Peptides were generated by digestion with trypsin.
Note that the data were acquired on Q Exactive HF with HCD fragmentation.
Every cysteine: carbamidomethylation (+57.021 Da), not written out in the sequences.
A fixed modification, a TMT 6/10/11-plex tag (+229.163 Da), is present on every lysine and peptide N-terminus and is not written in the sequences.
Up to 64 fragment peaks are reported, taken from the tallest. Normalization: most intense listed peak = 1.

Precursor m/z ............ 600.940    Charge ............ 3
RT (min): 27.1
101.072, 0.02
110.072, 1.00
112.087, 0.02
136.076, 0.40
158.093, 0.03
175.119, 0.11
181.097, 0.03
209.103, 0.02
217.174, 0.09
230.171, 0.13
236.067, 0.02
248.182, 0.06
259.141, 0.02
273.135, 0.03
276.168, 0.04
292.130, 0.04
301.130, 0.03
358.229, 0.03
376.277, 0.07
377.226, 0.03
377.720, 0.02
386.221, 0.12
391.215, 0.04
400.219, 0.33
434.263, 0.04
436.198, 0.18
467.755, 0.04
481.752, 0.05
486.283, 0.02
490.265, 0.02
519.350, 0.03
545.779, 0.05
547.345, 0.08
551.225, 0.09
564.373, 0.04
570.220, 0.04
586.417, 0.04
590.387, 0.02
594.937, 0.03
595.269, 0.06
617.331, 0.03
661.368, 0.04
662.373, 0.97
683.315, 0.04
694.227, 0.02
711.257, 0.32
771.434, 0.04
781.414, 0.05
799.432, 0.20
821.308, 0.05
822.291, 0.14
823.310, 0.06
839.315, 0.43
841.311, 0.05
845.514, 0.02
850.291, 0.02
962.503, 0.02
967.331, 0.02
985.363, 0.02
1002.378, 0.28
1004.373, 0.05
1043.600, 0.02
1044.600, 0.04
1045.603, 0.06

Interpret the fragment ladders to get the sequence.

At charge 3+, a precursor m/z of 600.940 gives a neutral mass of 1799.798 Da.

The y ions, taken from the C-terminus, build up from water plus a proton (19.018):
y1 175.119: +156.101 = R
y2 276.168: +101.049 = T
y3 436.198: +160.030 = C(+57.02)
y4 551.225: +115.027 = D
y5 711.257: +160.032 = C(+57.02)
y6 839.315: +128.058 = Q
y7 1002.378: +163.063 = Y
Remainder from the last y ion to MH+: 798.43 = residues not identified by this step

b series (read from the N-terminus; start 1.007, a proton):
b2 434.263: +433.256 = a gap, perhaps F + G, after taking off the terminal +229.16
b3 547.345: +113.082 = L/I
b4 662.373: +115.028 = D
b5 799.432: +137.059 = H
b6 962.503: +163.071 = Y

These steps get as far as [433.256 Da]LDHYQCDCTR, leaving the gaps open. Any L could be I.

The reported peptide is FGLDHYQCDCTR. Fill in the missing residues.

433.256 Da is (+229.16)-FG, whose residues add up to 433.253.
Calculated mass 1799.792 Da; observed 1799.798 Da.

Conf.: 0.99
Annotation: 175.119 (y1) | 276.168 (y2) | 436.198 (y3) | 551.225 (y4) | 711.257 (y5) | 839.315 (y6) | 1002.378 (y7) | 570.220 (y8++) | 434.263 (b2) | 547.345 (b3) | 662.373 (b4) | 799.432 (b5) | 400.219 (b5++) | 962.503 (b6) | 481.752 (b6++) | 545.779 (b7++) | 683.315 (b9++) | 158.093 (y1-NH3) | 259.141 (y2-NH3) | 694.227 (y5-NH3) | 821.308 (y6-H2O) | 822.291 (y6-NH3) | 781.414 (b5-H2O) | 391.215 (b5-H2O++) | 519.350 (a3) | 771.434 (a5) | 594.937 (precursor-H2O+++) | 595.269 (precursor-NH3+++) | 273.135 (internal HY-CO) | 292.130 (internal YQ) | 301.130 (internal HY) | 101.072 (immonium Q) | 110.072 (immonium H) | 112.087 (immonium R-NH3) | 136.076 (immonium Y) | 230.171 (whole tag)